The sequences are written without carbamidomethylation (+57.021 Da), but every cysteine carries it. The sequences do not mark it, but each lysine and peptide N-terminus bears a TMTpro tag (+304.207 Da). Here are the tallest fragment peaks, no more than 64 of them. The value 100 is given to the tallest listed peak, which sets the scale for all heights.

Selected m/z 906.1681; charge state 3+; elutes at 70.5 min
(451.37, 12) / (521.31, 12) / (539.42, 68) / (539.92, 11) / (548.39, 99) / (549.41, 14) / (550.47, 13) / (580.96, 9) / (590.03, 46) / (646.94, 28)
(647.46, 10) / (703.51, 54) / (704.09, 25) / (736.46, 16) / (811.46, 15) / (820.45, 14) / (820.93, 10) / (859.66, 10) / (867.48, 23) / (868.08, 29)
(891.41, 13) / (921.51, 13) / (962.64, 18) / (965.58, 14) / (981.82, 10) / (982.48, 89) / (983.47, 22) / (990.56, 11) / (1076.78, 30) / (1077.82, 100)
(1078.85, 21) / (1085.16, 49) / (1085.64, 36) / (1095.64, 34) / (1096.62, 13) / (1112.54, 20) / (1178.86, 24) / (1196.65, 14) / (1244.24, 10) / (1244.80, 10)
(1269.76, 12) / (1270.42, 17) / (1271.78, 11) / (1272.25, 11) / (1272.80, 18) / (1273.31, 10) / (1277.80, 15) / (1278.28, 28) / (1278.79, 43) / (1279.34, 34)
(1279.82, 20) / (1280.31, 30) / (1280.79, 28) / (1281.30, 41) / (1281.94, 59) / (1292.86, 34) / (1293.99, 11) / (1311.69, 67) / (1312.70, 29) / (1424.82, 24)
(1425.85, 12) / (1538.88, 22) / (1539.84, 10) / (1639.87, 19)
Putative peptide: SESQMDITDINTPKPK
Conf.: very strong, 99%
Runners-up: none
Error: -4.0 ppm
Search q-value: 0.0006
Protein match: Neprilysin (MME, F7H3Y6)
Residues: 4-19
Observed mass: 2715.482 Da
What each peak is: 451.37 y1, 521.31 b2, 539.42 y4++, 548.39 y2, 549.41 y2 M+1, 590.03 b8-H2O++ or y5++, 646.94 y6++, 736.46 b4, 811.46 b12-H2O++ or y9++, 820.45 b12++, 867.48 b5, 868.08 y10++, 965.58 b6-NH3, 982.48 b6, 983.47 b6 M+1, 1077.82 y4, 1078.85 y4 M+1, 1085.16 b14++, 1095.64 b7, 1096.62 b7 M+1, 1178.86 y5, 1196.65 b8, 1292.86 y6, 1293.99 y6 M+1, 1311.69 b9, 1312.70 b9 M+1, 1424.82 b10, 1425.85 b10 M+1, 1538.88 b11, 1539.84 b11 M+1, 1639.87 b12

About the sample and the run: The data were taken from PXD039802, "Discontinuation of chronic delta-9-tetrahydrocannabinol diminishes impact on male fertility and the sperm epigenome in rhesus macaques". organism=Macaca mulatta. Experimental condition: run type: fraction series; material: seminal fluid; mixed conditions: pre-THC, moderate THC, heavy THC and post-discontinuation samples plus pooled reference. The peptides result from digestion with trypsin. Analysis was carried out on Orbitrap Fusion. Fragment m/z values are accurate only to about 0.5.